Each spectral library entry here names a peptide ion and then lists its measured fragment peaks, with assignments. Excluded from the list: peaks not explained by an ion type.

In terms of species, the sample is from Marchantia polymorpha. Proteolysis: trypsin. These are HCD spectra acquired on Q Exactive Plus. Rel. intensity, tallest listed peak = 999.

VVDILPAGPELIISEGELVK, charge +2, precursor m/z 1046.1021
130.086 ... 17 <y1-17>; 147.112 ... 28 <y1>
169.097 ... 34 <internal-PA>; 171.149 ... 52 <a2>
185.165 ... 19 <internal-LV-28>; 199.144 ... 79 <b2>
201.123 ... 86 <internal-IS>; 211.143 ... 27 <internal-LP>
213.159 ... 48 <internal-LV>; 226.119 ... 35 <internal-PAG>
227.174 ... 38 <internal-IL>; 229.118 ... 69 <internal-DI>
314.170 ... 561 <b3>; 324.228 ... 30 <internal-ILP>
328.186 ... 147 <internal-VDI>; 342.201 ... 121 <internal-DIL>
359.266 ... 15 <y3>; 399.259 ... 317 <a4>
427.254 ... 535 <b4>; 441.270 ... 281 <internal-VDIL>
452.216 ... 20 <internal-PAGPE>; 512.344 ... 83 <a5>
540.338 ... 144 <b5>; 545.326 ... 25 <y5>
565.295 ... 40 <internal-PAGPEL>; 674.376 ... 15 <y6>
761.402 ... 83 <y7>; 765.452 ... 16 <b8>
767.434 ... 17 <y15-18(2+)>; 776.433 ... 433 <y15(2+)>
832.976 ... 107 <y16(2+)>; 874.486 ... 96 <y8>
987.567 ... 57 <y9>; 1100.658 ... 19 <y10>
1326.750 ... 112 <y12>; 1383.771 ... 124 <y13>
1454.809 ... 51 <y14>; 1533.845 ... 24 <y15-18>
1551.860 ... 999 <y15>; 1664.950 ... 78 <y16>
Match confidence: 99%

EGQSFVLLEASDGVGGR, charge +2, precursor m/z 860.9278
101.071 ... 174 <imm(Q)>; 120.081 ... 240 <imm(F)>
175.119 ... 262 <y1>; 186.087 ... 122 <internal-GQ>
187.071 ... 81 <b2>; 216.098 ... 61 <internal-QS>
232.140 ... 88 <y2>; 235.107 ... 88 <internal-SF>
289.161 ... 184 <y3>; 297.119 ... 189 <b3-18>
315.130 ... 215 <b3>; 334.175 ... 103 <internal-SFV>
384.150 ... 100 <b4-18>; 402.165 ... 66 <b4>
445.252 ... 314 <y5>; 531.215 ... 234 <b5-18>
549.224 ... 107 <b5>; 560.277 ... 108 <y6>
630.289 ... 155 <b6-18>; 647.312 ... 314 <y7>
648.298 ... 137 <b6>; 718.346 ... 368 <y8>
743.367 ... 86 <b7-18>; 761.381 ... 79 <b7>
847.388 ... 762 <y9>; 960.472 ... 676 <y10>
1073.558 ... 999 <y11>; 1172.623 ... 528 <y12>
Match confidence: 99%